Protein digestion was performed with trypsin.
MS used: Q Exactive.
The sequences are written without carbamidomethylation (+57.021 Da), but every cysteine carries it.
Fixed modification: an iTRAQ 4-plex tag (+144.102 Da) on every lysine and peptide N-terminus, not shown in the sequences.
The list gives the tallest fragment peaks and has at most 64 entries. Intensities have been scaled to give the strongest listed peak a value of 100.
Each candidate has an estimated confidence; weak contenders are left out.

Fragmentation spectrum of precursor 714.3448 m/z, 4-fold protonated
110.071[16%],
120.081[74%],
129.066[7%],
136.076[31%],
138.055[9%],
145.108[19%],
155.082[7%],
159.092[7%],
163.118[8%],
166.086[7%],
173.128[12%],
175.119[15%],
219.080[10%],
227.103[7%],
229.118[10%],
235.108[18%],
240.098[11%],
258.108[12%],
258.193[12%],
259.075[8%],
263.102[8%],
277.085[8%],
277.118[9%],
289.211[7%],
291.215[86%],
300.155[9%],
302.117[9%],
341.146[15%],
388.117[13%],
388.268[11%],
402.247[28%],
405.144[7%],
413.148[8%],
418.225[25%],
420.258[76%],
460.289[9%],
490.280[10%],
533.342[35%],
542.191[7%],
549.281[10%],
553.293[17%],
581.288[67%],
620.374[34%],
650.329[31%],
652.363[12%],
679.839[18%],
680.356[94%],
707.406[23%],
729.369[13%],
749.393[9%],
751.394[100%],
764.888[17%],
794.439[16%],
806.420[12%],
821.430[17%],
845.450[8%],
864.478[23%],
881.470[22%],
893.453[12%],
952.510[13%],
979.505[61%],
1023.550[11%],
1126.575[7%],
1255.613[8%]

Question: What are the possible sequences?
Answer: LCYVALDFEQEM(ox)ATAASSSSLEK 99%

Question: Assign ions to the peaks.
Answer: 751.394 [b5], 680.356 [b4], 291.215 [y1], 420.258 [y2], 120.081 [immonium F], 581.288 [b3], 979.505 [b7], 533.342 [y3], 620.374 [y4], 136.076 [immonium Y], 402.247 [y2-H2O], 418.225 [b2], 864.478 [b6], 707.406 [y5], 881.470 [y7], 145.108 [cleaved tag], 235.108 [internal DF-CO], 553.293 [a3], 794.439 [y6], 952.510 [y8], 652.363 [a4], 258.193 [b1], 258.108 [internal EQ], 240.098 [internal EQ-H2O], 1023.550 [y9], 229.118 [internal LD], 219.080 [internal M(ox)A], 277.118 [internal FE], 300.155 [internal ALD], 263.102 [internal DF], 1255.613 [b9], 259.075 [internal EM(ox)-H2O], 277.085 [internal EM(ox)], 405.144 [internal QEM(ox)], 1126.575 [b8]

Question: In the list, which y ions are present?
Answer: y1, y2, y3, y4, y5, y6, y7, y8 and y9.

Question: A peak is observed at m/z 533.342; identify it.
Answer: The peak at m/z 533.342 comes from y3, that is, the last 3 residues (LEK), charge 1+.

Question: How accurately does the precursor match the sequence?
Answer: The expected m/z is 714.3487, making the error -5.4 ppm.

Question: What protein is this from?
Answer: Actin, cytoplasmic 2 (Actg1, P63260), residues 216 to 238 (shared; other genes: 1).